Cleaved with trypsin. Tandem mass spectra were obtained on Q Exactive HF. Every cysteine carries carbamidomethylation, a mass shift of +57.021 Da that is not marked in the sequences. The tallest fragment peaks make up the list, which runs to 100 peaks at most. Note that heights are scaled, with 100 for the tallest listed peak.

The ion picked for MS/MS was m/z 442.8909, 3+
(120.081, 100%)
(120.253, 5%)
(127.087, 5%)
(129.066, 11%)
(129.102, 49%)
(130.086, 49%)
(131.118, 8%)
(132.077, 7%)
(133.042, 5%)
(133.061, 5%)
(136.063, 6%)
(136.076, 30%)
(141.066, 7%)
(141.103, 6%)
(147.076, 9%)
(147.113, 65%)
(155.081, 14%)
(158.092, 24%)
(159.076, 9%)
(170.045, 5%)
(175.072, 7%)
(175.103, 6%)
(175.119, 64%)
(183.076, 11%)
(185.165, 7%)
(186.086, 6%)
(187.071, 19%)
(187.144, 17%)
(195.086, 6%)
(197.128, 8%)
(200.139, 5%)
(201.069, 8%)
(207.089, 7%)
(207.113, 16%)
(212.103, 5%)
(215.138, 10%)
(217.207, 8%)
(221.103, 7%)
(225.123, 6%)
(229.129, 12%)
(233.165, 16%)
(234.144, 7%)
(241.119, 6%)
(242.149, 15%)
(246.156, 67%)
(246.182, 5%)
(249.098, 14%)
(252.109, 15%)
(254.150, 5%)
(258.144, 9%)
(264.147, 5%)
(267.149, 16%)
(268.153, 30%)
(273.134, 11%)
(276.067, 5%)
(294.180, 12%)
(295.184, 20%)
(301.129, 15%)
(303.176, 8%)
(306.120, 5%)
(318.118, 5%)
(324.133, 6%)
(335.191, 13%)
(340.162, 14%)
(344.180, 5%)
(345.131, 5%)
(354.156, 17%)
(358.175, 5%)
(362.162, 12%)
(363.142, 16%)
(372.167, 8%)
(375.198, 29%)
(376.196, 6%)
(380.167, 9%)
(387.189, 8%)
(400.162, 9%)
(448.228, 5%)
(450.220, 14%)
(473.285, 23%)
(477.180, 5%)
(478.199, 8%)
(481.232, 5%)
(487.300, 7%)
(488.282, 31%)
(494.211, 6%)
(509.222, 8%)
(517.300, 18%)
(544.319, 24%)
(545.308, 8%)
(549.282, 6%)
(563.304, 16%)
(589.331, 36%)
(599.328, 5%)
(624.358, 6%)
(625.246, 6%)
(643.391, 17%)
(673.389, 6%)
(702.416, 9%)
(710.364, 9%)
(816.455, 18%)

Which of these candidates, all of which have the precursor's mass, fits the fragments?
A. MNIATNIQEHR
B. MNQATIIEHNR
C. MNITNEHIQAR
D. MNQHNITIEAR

Candidate D.

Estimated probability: 0.99
Ions assigned:
158.092: y1-NH3+
175.119: y1+
229.129: y2-NH3+
246.156: y2+
344.180: internal TIE
358.175: y3-NH3+
375.198: y3+
380.167: internal NQH
488.282: y4+
494.211: internal NQHN
589.331: y5+
625.246: b5+
702.416: y6+
816.455: y7+